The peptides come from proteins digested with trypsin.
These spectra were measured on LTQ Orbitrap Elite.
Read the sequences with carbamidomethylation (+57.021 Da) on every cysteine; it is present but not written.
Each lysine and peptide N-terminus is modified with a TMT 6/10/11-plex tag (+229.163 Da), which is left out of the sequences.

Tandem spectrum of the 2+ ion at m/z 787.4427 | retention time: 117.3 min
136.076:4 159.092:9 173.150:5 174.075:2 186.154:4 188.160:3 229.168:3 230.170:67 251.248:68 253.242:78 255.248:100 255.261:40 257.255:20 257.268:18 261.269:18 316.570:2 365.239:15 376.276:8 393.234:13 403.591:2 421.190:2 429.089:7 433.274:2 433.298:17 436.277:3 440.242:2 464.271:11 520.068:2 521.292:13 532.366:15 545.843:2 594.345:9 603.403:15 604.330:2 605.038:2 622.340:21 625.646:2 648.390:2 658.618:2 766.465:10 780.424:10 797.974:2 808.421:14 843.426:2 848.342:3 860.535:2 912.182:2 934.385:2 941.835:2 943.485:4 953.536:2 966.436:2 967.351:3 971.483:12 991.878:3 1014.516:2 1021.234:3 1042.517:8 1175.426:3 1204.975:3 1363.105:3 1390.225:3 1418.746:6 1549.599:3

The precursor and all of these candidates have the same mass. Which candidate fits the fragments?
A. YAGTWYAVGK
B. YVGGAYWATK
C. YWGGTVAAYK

A, that is, YAGTWYAVGK. Looking at matched b and y ions, we get 12 for A, 2 for B and 2 for C.

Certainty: firm
Labelled peaks:
230.17 intact tag
622.34 b4
433.30 y2
365.24 a1
603.40 y4
532.37 y3
808.42 b5
393.23 b1
521.29 b3
971.48 b6
464.27 b2
780.42 a5
766.47 y5
159.09 immonium W
594.35 a4
1042.52 b7
376.28 y1
136.08 immonium Y
943.49 a6
436.28 a2
421.19 internal-WYA
604.33 b4-H2O